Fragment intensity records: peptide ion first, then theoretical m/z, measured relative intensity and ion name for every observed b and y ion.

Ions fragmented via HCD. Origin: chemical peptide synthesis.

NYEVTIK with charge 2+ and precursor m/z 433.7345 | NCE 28
147.113 31 y1+
260.197 16 y2+
278.114 15 b2+
361.245 40 y3+
376.713 11 y6++
407.156 7 b3+
460.313 67 y4+
589.356 100 y5+
752.419 27 y6+

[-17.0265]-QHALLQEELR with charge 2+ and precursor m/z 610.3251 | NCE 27
175.119 10 y1+
249.098 71 b2+
288.203 19 y2+
320.135 100 b3+
417.246 12 y3+
433.219 99 b4+
486.280 1 y8++
546.303 65 b5+
554.809 2 y9++
674.362 95 b6+
787.431 77 y6+
803.405 4 b7+
900.515 31 y7+
932.447 6 b8+
971.552 29 y8+
1045.531 2 b9+

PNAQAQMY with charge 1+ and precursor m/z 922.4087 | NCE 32
182.081 17 y1+
212.103 59 b2+
283.140 100 b3+
411.199 92 b4+
482.236 69 b5+
610.294 47 b6+
741.335 14 b7+

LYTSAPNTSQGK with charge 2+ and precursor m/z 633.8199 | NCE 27
147.113 3 y1+
204.134 6 y2+
277.155 32 b2+
332.193 4 y3+
366.188 7 y7++
378.202 11 b3+
419.225 6 y4+
495.746 7 y10++
520.273 4 y5+
536.271 5 b5+
577.278 3 y11++
633.324 38 b6+
634.315 30 y6+
731.368 100 y7+
802.405 17 y8+
889.437 30 y9+
990.485 73 y10+
1153.548 5 y11+

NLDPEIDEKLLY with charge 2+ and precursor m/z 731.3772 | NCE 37
182.081 19 y1+
228.134 100 b2+
295.165 12 y2+
343.161 34 b3+
536.344 14 y4+
560.300 6 y9++
569.257 3 b5+
665.387 7 y5+
682.341 3 b6+
780.414 9 y6+
893.498 5 y7+
926.410 2 b8+
1022.540 1 y8+
1119.593 7 y9+
1167.589 4 b10+

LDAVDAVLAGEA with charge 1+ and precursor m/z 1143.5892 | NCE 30
229.118 9 b2+
276.119 7 y3+
300.155 39 b3+
347.156 6 y4+
399.224 52 b4+
460.240 7 y5+
514.251 33 b5+
585.288 100 b6+
684.356 71 b7+
797.440 15 b8+
868.477 7 b9+

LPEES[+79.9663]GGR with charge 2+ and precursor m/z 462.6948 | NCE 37
175.119 58 y1+
211.144 21 b2+
232.140 8 y2+
289.162 51 y3+
406.153 100 y7++
456.160 8 y4+
585.203 7 y5+
811.298 12 y7+

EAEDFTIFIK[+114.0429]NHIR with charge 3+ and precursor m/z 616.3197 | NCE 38
175.119 34 y1+
201.087 18 b2+
288.203 25 y2+
330.130 1 b3+
391.225 14 y5++
425.262 24 y3+
445.157 1 b4+
447.767 20 y6++
521.301 47 y7++
539.305 58 y4+
577.843 12 y8++
628.367 8 y9++
701.901 3 y10++
759.415 2 y11++
781.443 94 y5+
894.527 64 y6+
1041.595 100 y7+
1154.679 19 y8+
1255.727 8 y9+

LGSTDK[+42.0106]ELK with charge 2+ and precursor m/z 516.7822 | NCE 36
147.113 18 y1+
171.113 36 b2+
258.145 6 b3+
260.197 20 y2+
387.187 7 b7++
389.239 12 y3+
474.219 6 b5+
559.345 32 y4+
674.372 33 y5+
773.368 3 b7+
775.420 24 y6+
862.452 39 y7+
919.473 100 y8+

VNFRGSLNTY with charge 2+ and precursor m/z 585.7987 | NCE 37
182.081 71 y1+
214.119 20 b2+
283.129 37 y2+
361.187 3 b3+
517.288 16 b4+
574.310 5 b5+
661.342 32 b6+
774.426 49 b7+
810.410 4 y7+
888.469 100 b8+
957.479 13 y8+
989.516 7 b9+
1071.522 11 y9+